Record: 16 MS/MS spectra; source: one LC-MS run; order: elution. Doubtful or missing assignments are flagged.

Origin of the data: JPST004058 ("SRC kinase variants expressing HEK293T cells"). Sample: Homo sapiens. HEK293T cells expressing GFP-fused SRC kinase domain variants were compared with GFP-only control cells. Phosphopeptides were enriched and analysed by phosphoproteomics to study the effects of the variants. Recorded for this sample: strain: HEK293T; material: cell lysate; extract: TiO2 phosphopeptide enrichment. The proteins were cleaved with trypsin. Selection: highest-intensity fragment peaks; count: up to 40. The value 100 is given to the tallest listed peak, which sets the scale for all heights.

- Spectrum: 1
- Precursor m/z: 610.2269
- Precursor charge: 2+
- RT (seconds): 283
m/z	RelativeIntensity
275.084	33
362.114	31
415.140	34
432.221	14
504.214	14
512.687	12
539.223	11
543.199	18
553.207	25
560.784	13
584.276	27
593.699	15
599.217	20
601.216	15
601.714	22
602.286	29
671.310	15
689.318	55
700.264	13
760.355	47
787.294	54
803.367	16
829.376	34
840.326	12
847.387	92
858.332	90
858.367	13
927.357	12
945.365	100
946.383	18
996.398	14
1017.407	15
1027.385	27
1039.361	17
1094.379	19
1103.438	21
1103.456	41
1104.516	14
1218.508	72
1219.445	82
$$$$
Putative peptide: NC(+57.02)SASTS(+79.97)QER [very likely, 95%]
Precursor mass error: +4.6 ppm
Intensity explained: 65%
Order not fixed by the main ion series: Q8-R10
Ions assigned: 945.37 y8, 847.39 y8-H3PO4, 858.33 y7, 1219.45 parent, 689.32 y6-H3PO4, 787.29 y6, 760.36 y7-H3PO4, 415.14 b4-H2O, 275.08 b2, 362.11 b3, 602.29 y5-H3PO4, 553.21 y9++, 601.71 parent-NH3++, 599.22 y4, 601.22 parent-H2O++, 504.21 y9-H3PO4++, 432.22 y3, 700.26 y5, 840.33 y7-H2O, 927.36 y8-H2O

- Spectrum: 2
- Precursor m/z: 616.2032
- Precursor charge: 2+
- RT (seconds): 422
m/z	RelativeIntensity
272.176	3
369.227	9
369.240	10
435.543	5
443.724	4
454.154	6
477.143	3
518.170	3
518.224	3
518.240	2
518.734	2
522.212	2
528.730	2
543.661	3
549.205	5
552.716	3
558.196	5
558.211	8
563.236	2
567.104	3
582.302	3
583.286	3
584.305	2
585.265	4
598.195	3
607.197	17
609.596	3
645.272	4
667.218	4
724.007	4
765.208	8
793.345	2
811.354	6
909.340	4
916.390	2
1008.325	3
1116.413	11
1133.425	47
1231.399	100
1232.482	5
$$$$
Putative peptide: HSC(+57.02)S(+79.97)GSS(+79.97)PPR [toss-up, 45%] / HS(+79.97)C(+57.02)SGSS(+79.97)PPR [toss-up, 40%]
These differ only in where the modification sits.
Ions assigned for the leading candidate: 1231.40 parent, 607.20 parent-H2O++, 369.23 y3, 765.21 b7-H3PO4, 454.15 b4-H3PO4, 909.34 y8-H3PO4, 598.20 b6-H3PO4, 582.30 y6-H3PO4, 272.18 y2

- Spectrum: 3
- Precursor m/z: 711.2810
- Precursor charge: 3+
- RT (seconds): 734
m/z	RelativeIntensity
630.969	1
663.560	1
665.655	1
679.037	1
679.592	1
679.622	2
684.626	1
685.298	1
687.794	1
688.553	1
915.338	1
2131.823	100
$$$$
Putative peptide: SGGQVRDEY(+79.97)RQDY(+79.97)DAGR [long shot, 35%] / S(+79.97)GGQVRDEYRQDY(+79.97)DAGR [long shot, 10%] / S(+79.97)GGQVRDEY(+79.97)RQDYDAGR [long shot, 10%] / other [toss-up, 45%]
These differ only in where the modification sits.
Ions assigned for the leading candidate: 2131.82 parent, 915.34 b14++

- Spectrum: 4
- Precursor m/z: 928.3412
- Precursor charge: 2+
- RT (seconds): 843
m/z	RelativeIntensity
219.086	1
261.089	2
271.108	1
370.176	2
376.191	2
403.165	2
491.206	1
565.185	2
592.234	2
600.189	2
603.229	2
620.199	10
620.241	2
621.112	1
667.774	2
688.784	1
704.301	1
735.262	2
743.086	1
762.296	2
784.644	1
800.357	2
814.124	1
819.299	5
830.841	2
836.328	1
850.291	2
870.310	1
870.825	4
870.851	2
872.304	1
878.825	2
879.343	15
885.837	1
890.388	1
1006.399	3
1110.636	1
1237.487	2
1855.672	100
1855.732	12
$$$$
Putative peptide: SMGSQEDDSGNKPSSY(+79.97)S [long shot, 35%] / SMGSQEDDSGNKPSS(+79.97)YS [long shot, 25%] / SMGSQEDDSGNKPS(+79.97)SYS [long shot, 20%] / SMGSQEDDSGNKPSSYS(+79.97) [long shot, 10%]
These differ only in where the modification sits.
Ions assigned for the leading candidate: 1855.67 parent, 879.34 parent-H3PO4++, 620.20 y5, 819.30 y15++, 1006.40 y9, 850.29 b8, 620.24 b6, 735.26 b7

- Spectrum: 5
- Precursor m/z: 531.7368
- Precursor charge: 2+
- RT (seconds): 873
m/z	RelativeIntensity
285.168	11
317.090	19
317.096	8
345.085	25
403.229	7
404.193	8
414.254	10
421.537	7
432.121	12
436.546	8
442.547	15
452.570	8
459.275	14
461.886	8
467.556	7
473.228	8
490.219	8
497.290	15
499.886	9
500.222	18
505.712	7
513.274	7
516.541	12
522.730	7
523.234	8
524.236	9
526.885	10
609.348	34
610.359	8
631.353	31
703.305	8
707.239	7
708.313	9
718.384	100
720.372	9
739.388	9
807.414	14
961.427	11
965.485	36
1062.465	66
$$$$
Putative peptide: TY(+79.97)STAGNLR [near certain, 98%]
Precursor mass error: +4.5 ppm
Intensity explained: 48%
Order not fixed by the main ion series: T4-A5, G6-R9
Ions assigned: 718.38 y7, 1062.47 parent, 631.35 y6, 345.09 b2, 317.09 a2, 459.28 y4, 432.12 b3, 961.43 y8, 523.23 parent-NH3++, 513.27 y5-NH3, 522.73 parent-H2O++

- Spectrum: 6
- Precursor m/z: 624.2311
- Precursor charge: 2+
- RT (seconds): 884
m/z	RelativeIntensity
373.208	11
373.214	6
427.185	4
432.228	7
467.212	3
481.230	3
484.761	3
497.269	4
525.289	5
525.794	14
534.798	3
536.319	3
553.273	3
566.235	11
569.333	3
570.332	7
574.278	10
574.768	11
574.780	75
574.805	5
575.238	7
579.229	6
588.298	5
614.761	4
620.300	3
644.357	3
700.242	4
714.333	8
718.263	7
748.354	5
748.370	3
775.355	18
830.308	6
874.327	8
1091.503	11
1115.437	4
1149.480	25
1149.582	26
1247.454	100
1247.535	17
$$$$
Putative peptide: HS(+79.97)LSGSS(+79.97)PGMK [toss-up, 40%] / HS(+79.97)LSGS(+79.97)SPGMK [long shot, 10%] / HS(+79.97)LS(+79.97)GSSPGMK [long shot, 10%] / other [toss-up, 40%]
These differ only in where the modification sits.
Ions assigned for the leading candidate: 1247.45 parent, 575.24 parent-H3PO4++, 432.23 y4, 718.26 b7-H3PO4, 830.31 y8

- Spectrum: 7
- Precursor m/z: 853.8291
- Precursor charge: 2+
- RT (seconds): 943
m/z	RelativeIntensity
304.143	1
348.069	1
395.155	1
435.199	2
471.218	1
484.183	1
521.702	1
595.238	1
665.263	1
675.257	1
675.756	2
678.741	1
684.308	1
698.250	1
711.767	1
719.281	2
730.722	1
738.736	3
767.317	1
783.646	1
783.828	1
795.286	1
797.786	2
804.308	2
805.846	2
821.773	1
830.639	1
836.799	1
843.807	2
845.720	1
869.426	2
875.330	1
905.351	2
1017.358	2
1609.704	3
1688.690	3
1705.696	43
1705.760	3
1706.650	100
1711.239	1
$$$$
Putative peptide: VEEC(+57.02)FHGENQY(+79.97)SK [toss-up, 55%] / VEEC(+57.02)FHGENQYS(+79.97)K [long shot, 35%]
These differ only in where the modification sits.
Ions assigned for the leading candidate: 804.31 y12++, 905.35 y7, 719.28 y5, 521.70 y8++, 665.26 b5, 675.26 y10++, 795.29 y12-H2O++, 595.24 y9++

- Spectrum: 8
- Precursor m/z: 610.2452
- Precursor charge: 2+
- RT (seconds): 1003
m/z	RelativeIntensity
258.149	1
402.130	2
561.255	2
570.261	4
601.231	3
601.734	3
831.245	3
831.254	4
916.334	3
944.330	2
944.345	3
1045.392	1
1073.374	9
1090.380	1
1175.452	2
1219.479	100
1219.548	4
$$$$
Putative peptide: SRY(+79.97)TY(+79.97)LEK [likely, 70%] / S(+79.97)RYTY(+79.97)LEK [long shot, 5%] / S(+79.97)RY(+79.97)TYLEK [long shot, 5%] / other [long shot, 20%]
These differ only in where the modification sits.
Ions assigned for the leading candidate: 1219.48 parent, 1073.37 b7, 831.25 b5, 601.73 parent-NH3++, 601.23 parent-H2O++, 916.33 a6, 944.33 b6, 561.26 parent-H3PO4++, 258.15 y2-H2O

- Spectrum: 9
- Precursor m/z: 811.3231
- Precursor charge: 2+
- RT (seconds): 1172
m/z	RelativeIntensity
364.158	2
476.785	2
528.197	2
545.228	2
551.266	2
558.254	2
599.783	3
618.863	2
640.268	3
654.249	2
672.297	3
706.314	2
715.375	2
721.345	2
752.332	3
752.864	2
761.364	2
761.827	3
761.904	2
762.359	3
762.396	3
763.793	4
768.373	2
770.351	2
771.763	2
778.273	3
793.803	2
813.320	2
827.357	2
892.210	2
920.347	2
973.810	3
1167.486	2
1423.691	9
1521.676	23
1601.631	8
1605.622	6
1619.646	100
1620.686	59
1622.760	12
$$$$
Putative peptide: ESAEADGLAES(+79.97)SYGR [long shot, 30%] / ESAEADGLAESS(+79.97)YGR [long shot, 30%] / other [toss-up, 40%]
These differ only in where the modification sits.
Ions assigned for the leading candidate: 778.27 y6, 551.27 y5-H3PO4

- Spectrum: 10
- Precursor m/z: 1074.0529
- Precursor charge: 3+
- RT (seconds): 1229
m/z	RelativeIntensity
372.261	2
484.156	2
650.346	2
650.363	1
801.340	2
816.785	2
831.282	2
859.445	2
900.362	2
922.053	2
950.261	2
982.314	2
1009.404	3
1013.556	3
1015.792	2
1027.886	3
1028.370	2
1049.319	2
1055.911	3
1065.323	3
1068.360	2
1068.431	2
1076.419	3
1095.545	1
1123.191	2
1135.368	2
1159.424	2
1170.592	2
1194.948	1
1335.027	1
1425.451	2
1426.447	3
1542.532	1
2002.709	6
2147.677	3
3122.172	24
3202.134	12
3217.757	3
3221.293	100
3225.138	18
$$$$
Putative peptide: HNQGDS(+79.97)DDDVEETHPMDGNDS(+79.97)DYDPKK [toss-up, 45%] / HNQGDS(+79.97)DDDVEET(+79.97)HPMDGNDSDYDPKK [long shot, 10%] / HNQGDSDDDVEET(+79.97)HPMDGNDS(+79.97)DYDPKK [long shot, 5%] / other [toss-up, 40%]
These differ only in where the modification sits.
Ions assigned for the leading candidate: 2002.71 b17, 650.35 y5, 1028.37 y26+++, 1068.36 parent-NH3+++, 900.36 y15++, 372.26 y3

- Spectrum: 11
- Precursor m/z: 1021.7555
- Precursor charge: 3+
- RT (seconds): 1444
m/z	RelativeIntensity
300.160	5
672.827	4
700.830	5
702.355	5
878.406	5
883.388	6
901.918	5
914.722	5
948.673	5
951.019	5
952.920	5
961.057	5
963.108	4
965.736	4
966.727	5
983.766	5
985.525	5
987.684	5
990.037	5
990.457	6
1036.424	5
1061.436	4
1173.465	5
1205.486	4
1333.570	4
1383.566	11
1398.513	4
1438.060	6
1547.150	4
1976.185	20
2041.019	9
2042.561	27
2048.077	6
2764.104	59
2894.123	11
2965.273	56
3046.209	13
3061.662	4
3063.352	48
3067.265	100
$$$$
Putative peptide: VAEPGAEATS(+79.97)S(+79.97)TGEESGSEHPPAVPMHNK [long shot, 10%] / VAEPGAEAT(+79.97)S(+79.97)STGEESGSEHPPAVPMHNK [long shot, 10%] / VAEPGAEAT(+79.97)SS(+79.97)TGEESGSEHPPAVPMHNK [long shot, 5%] / other [likely, 75%]
These differ only in where the modification sits.
Ions assigned for the leading candidate: 2764.10 y26, 1438.06 y27-H2O++, 700.83 y13++, 901.92 y17++, 300.16 b3, 1205.49 y22++, 1333.57 y26-H3PO4++

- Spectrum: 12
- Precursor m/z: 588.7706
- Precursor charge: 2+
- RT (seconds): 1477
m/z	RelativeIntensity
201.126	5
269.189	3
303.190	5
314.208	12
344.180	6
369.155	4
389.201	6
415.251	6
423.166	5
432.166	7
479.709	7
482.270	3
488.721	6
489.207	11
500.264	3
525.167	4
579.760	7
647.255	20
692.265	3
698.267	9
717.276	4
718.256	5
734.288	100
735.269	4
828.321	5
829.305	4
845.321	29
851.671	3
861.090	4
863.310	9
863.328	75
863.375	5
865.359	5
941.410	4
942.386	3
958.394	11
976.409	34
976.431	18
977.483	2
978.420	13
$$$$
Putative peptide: SLLESTY(+79.97)QR [near certain, 98%]
Precursor mass error: +3.6 ppm
Intensity explained: 66%
Order not fixed by the main ion series: S1-L2, T6-R9
Ions assigned: 734.29 y5, 863.33 y6, 976.41 y7, 845.32 y6-H2O, 647.26 y4, 314.21 b3, 958.39 y7-H2O, 479.71 y7-H2O++, 579.76 parent-H2O++, 432.17 y6++, 201.13 b2, 423.17 y6-H2O++

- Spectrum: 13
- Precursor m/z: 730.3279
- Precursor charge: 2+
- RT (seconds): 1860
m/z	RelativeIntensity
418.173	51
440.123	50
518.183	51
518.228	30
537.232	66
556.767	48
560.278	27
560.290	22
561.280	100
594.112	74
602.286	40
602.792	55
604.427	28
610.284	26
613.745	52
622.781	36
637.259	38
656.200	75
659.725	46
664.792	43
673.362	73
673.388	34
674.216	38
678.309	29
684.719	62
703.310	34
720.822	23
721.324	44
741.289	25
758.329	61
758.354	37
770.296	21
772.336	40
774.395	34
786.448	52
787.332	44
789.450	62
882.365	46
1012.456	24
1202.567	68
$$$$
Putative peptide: EEATY(+79.97)LLEQQR [very likely, 85%] / other [long shot, 15%]
Precursor mass error: +1.4 ppm
Intensity explained: 24%
Order not fixed by the main ion series: E1-Y5, E8-R11
Ions assigned: 656.20 b5-H2O, 673.36 y5, 786.45 y6, 556.77 y8-H2O++, 882.37 b7-H2O, 721.32 parent-H2O++, 674.22 b5, 560.28 y4, 1012.46 y7-NH3

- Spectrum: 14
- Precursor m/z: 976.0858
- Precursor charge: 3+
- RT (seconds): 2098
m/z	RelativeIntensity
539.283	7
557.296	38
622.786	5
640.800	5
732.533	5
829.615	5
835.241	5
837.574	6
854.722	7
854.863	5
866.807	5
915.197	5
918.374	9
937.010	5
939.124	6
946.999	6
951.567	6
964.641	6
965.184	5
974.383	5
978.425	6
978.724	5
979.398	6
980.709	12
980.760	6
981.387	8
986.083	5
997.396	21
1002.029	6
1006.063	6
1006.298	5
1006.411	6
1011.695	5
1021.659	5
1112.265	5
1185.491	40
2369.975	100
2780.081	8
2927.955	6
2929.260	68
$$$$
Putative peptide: TGDLGIPPNPEDRS(+79.97)PS(+79.97)PEPIYNSEGK [long shot, 15%] / TGDLGIPPNPEDRSPS(+79.97)PEPIY(+79.97)NSEGK [long shot, 10%] / TGDLGIPPNPEDRSPS(+79.97)PEPIYNS(+79.97)EGK [long shot, 10%] / TGDLGIPPNPEDRS(+79.97)PSPEPIY(+79.97)NSEGK [long shot, 10%] / other [toss-up, 55%]
These differ only in where the modification sits.
Ions assigned for the leading candidate: 2369.98 y20, 1185.49 y20++, 557.30 b6, 918.37 y15++, 539.28 b6-H2O, 974.38 y16-NH3++

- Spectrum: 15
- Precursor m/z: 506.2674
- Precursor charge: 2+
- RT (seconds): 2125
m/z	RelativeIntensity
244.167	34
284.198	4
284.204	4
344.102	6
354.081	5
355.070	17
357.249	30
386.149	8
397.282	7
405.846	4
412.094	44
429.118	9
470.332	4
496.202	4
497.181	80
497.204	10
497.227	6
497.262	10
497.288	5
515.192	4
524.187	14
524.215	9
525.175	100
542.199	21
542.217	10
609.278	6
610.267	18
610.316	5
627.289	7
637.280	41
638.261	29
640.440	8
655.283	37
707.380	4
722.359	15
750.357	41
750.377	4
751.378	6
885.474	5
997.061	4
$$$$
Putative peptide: QY(+79.97)GLILPK [near certain, 99%]
Precursor mass error: +0.1 ppm
Intensity explained: 69%
Order not fixed by the main ion series: Q1-Y2, P7-K8
Ions assigned: 525.18 b4-NH3, 412.09 b3-NH3, 750.36 b6-H2O, 637.28 b5-H2O, 655.28 b5, 244.17 y2, 357.25 y3, 638.26 b5-NH3, 542.20 b4, 355.07 b2-NH3, 524.19 b4-H2O, 497.26 parent-H2O++, 429.12 b3, 640.44 y6, 627.29 a5, 397.28 int GLIL, 344.10 a2, 354.08 b2-H2O, 284.20 int GLI, 470.33 y4

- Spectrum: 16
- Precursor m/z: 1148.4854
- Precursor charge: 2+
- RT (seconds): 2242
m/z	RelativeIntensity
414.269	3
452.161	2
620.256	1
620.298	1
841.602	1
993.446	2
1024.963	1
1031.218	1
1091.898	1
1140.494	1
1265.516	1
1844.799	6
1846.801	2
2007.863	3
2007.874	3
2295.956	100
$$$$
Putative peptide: GC(+57.02)AYPAPYLDEY(+79.97)GETDPGLK [toss-up, 55%] / GC(+57.02)AYPAPYLDEYGET(+79.97)DPGLK [long shot, 25%] / GC(+57.02)AYPAPY(+79.97)LDEYGETDPGLK [long shot, 10%]
These differ only in where the modification sits.
Ions assigned for the leading candidate: 2295.96 parent, 1844.80 y16, 2007.86 y17, 414.27 y4, 452.16 b4, 993.45 b9, 620.26 b6